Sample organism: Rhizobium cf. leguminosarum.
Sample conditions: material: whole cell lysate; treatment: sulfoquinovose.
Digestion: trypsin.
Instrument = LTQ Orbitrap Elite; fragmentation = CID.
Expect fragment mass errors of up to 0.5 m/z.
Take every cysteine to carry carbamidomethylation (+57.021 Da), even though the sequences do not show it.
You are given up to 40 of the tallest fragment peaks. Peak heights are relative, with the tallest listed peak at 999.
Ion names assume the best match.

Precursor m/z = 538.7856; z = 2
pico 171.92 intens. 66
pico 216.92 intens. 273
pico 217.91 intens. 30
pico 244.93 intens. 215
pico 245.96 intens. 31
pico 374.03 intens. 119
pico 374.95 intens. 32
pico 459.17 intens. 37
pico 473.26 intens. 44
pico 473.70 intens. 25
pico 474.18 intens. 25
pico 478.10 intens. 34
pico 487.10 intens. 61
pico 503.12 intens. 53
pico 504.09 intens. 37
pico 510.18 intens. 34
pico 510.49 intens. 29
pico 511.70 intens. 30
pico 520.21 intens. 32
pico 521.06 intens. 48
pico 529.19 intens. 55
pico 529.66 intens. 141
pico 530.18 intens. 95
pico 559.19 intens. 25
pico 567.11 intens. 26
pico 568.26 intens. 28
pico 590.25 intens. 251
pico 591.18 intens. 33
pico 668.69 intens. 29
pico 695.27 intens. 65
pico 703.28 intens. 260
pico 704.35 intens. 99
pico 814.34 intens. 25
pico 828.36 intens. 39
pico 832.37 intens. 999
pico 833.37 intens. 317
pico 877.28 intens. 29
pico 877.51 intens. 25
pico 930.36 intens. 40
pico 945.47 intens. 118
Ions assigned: 503.12: y4 | 590.25: y5 | 703.28: y6 | 832.37: y7 | 945.47: y8 | 473.26: y8²⁺ | 244.93: b2 | 374.03: b3 | 487.10: b4 | 930.36: b8 | 814.34: y7-H2O | 216.92: a2 | 459.17: a4 | 529.66: precursor-H2O²⁺ | 374.95: b3 isotope | 591.18: y5 isotope | 704.35: y6 isotope | 833.37: y7 isotope
Rank 1: MIELSNIEK (very strong)
Mods: none
Elemental formula: C46H81N11O16S
Calculated monoisotopic mass: 1075.5583 Da
Precursor error: -1.6 ppm
Explained intensity: 79%
Observed mass: 1075.557 Da
Order not fixed by the main ion series: N6-E8